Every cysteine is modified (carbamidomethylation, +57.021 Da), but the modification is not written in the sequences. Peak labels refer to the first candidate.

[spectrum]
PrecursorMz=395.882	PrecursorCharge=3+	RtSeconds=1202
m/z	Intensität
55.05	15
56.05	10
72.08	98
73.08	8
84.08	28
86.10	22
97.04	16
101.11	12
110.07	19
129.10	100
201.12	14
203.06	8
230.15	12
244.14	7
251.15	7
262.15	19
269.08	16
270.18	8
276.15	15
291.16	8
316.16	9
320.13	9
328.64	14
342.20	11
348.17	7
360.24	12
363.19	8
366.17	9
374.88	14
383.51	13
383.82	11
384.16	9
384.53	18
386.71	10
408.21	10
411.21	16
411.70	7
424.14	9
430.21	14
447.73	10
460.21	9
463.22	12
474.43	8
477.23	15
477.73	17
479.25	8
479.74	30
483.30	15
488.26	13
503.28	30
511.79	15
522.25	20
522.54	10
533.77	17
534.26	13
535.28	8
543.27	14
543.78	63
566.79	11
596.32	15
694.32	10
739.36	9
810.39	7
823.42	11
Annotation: y4 (522.25), y6++ +HL (386.71), y8++ +GE (479.74), y9++ +K (543.78), b5++ (276.15), y1-H2O (129.10), y2-CH4SO (230.15), y9-CH4SO++ (511.79), y9-NH3++ (535.28), imm. V (72.08), imm. K-NH3 (84.08), imm. L/I (86.10), imm. K (101.11), imm. H (110.07), imm. V iso1 (73.08)
Peptide call: VKGEHLDIM[+15.9949]K - confident, 98%
Modified residues: oxidation on M9; Elemental formula: C51H88N14O16S; Theoretical neutral mass: 1184.6223 Da; Intensity explained: 44%; Cleavages seen: 5 of 9; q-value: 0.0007; Observed mass: 1184.624 Da; Order not shown by the fragments: G3-E4, D7-K10

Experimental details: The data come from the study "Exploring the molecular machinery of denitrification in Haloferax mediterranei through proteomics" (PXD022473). The sample derives from Haloferax mediterranei ATCC 33500. Sample conditions: strain: R-4 (ATCC 33500); material: membrane fraction (detergent micelles); genotype: wild type; treatment: anaerobic with 50 mM nitrate (denitrifying); time: 6 days anaerobic incubation; medium: 20% salt water with 0.5% yeast extract; extract: Triton X-100 solubilised membrane proteins; method: reversed-phase peptide LC, positive ESI QTOF, Auto MS/MS. The proteins had been digested by trypsin. Method used for fragmentation: CID.